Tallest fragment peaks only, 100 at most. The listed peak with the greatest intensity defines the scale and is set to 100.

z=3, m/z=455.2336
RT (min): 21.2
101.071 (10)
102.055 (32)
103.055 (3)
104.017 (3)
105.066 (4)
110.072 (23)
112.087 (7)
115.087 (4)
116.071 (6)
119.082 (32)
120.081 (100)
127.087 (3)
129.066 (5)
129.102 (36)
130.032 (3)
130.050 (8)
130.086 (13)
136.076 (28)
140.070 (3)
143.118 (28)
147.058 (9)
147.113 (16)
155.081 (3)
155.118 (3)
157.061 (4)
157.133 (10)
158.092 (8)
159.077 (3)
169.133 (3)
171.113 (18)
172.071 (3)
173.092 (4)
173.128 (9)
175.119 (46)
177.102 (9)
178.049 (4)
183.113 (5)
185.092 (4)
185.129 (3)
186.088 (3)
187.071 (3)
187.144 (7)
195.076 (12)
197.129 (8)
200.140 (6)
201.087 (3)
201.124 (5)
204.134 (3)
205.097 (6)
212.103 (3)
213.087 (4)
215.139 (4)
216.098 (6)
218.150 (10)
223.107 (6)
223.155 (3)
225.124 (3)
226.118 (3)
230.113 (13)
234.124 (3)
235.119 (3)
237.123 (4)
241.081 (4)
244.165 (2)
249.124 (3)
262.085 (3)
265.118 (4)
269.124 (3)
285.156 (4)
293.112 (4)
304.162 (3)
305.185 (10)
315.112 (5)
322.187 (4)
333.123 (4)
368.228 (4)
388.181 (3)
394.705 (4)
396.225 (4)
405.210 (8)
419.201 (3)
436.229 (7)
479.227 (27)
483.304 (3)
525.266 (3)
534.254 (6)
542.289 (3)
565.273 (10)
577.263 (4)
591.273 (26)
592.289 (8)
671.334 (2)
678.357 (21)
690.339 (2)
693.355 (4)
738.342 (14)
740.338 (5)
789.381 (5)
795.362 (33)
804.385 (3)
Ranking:
* KNGLEETIC(+71.04)SAK (confidence 0.40)
Peaks accounted for: 129.102 y1-18, 102.055 immonium E, 479.227 y4, 147.113 y1, 130.086 y1-17, 305.185 y3, 218.150 y2, 200.140 y2-18, 201.124 y2-17, 396.225 b4-17, 693.355 y6, 226.118 b2-17, 804.385 y7-18, 542.289 b5, 525.266 b5-17, 671.334 b6

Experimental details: Digestion of the proteins employed trypsin. The peptide ions were fragmented by HCD.